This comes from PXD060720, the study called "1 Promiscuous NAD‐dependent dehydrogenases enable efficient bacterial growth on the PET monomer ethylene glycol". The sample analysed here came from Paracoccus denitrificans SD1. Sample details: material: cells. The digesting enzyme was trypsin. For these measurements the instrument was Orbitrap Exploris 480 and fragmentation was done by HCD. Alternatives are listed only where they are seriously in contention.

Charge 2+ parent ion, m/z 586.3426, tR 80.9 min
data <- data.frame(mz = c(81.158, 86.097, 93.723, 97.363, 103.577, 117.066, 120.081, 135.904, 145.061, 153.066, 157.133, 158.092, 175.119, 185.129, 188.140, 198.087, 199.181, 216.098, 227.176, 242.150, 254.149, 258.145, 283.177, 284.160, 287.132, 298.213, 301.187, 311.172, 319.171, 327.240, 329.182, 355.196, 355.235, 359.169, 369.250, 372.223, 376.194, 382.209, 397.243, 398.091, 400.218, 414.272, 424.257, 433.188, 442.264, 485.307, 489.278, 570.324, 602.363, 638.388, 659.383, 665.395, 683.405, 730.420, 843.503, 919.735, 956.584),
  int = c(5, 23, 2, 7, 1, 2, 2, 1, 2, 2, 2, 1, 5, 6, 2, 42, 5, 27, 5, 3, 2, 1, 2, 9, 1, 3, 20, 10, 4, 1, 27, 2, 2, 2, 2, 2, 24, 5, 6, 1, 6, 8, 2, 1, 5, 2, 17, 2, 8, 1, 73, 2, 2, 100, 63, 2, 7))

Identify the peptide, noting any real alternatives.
{"GSALLAGLLGGSR": 0.99}

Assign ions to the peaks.
175.12 -> y1 | 319.17 -> y3 | 376.19 -> y4 | 489.28 -> y5 | 602.36 -> y6 | 659.38 -> y7 | 730.42 -> y8 | 843.50 -> y9 | 956.58 -> y10 | 145.06 -> b2 | 216.10 -> b3 | 329.18 -> b4 | 442.26 -> b5 | 570.32 -> b7 | 683.41 -> b8 | 158.09 -> y1-NH3 | 359.17 -> y4-NH3 | 198.09 -> b3-H2O | 311.17 -> b4-H2O | 424.26 -> b5-H2O | 665.40 -> b8-H2O | 117.07 -> a2 | 301.19 -> a4 | 414.27 -> a5 | 157.13 -> internal-AL-CO | 185.13 -> internal-AL | 199.18 -> internal-LL-CO | 227.18 -> internal-LL | 242.15 -> internal-LAG | 298.21 -> internal-ALL | 355.24 -> internal-LLAG | 369.25 -> internal-ALLA | 86.10 -> Imm-L/I